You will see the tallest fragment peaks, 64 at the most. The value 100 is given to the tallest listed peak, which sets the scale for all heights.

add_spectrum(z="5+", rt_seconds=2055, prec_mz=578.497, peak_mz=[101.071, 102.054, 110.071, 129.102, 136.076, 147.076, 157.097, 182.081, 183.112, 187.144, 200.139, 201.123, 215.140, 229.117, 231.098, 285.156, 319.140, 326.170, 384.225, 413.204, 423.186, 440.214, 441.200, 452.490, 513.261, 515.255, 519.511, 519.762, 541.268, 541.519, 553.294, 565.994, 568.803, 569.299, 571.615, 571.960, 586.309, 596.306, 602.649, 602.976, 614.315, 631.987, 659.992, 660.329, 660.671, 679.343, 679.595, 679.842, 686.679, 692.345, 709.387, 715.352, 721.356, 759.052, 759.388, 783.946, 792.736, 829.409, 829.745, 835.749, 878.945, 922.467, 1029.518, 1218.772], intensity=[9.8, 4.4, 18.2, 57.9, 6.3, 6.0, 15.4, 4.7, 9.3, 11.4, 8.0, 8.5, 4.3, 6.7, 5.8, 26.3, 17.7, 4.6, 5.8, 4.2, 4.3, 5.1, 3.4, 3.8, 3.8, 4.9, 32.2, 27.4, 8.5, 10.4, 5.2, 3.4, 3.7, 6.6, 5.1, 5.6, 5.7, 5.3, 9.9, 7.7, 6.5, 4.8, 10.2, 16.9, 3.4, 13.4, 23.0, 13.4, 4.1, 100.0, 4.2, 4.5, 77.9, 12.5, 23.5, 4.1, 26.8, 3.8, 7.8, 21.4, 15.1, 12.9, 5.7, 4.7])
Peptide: GVQVETISPGDGRTFPKRGQTC[+57.0215]VVHY
Estimated probability: 90%
Molecular formula: C125H198N38O39S; Share of listed intensity explained: 65%; Source protein: Peptidyl-prolyl cis-trans isomerase FKBP1A (FKBP1A, P62942); Taxon: Homo sapiens; Observed mass: 2887.449 Da
What each peak is: y1 (182.081) | y2 (319.140) | y15+++ (602.649) | y17+++ (659.992) | y18+++ (692.345) | y19+++ (721.356) | y20+++ (759.052) | y21+++ (792.736) | y22+++ (835.749) | b2 (157.097) | b3 (285.156) | b4 (384.225) | b5 (513.261) | b6 (614.315) | b6-H2O (596.306) | b7-H2O (709.387) | a2 (129.102) | int(IS-H2O) (183.112) | int(TI-CO) (187.144) | int(IS) (201.123) | int(TI) (215.140) | int(VE) (229.117) | int(ET) (231.098) | immonium Q (101.071) | immonium E (102.054) | immonium H (110.071) | immonium Y (136.076) | y17+++ isotope (660.329) | y20+++ isotope (759.388)

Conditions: Material from Homo sapiens was analysed. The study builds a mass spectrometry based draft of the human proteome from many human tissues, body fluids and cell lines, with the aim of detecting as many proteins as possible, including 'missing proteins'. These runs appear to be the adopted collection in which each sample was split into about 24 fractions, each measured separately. Fragmentation type: HCD.